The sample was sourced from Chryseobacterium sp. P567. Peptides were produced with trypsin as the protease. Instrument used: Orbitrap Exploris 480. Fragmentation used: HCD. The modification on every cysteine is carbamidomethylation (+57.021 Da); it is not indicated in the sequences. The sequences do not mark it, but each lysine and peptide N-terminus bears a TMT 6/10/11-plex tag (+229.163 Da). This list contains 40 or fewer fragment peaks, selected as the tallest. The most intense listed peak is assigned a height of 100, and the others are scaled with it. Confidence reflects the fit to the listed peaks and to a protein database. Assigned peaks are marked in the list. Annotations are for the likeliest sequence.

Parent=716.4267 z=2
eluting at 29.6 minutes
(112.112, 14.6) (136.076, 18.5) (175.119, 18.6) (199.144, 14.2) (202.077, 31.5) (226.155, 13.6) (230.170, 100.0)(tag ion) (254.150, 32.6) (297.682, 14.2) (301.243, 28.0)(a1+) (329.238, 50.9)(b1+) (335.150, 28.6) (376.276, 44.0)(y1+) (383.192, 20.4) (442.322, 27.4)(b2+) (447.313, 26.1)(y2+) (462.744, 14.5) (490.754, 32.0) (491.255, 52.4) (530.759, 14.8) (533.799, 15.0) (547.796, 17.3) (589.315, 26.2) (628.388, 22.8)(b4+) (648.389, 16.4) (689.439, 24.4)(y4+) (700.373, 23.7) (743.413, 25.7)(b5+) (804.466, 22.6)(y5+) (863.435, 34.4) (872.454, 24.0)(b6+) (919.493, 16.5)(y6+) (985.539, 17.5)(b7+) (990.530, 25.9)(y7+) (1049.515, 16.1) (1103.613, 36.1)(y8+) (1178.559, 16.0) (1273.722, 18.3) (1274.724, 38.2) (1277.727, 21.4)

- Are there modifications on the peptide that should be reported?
  No, there is none to report.

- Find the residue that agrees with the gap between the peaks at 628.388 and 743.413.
  The gap amounts to 115.025; the matching residue is aspartate (D) at residue mass 115.027.

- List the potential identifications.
  VIADDEIAK [very strong]

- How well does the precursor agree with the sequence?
  The calculated value is m/z 716.4266, and the resulting error is +0.1 ppm.

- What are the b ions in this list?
  b1, b2, b4, b5, b6 and b7.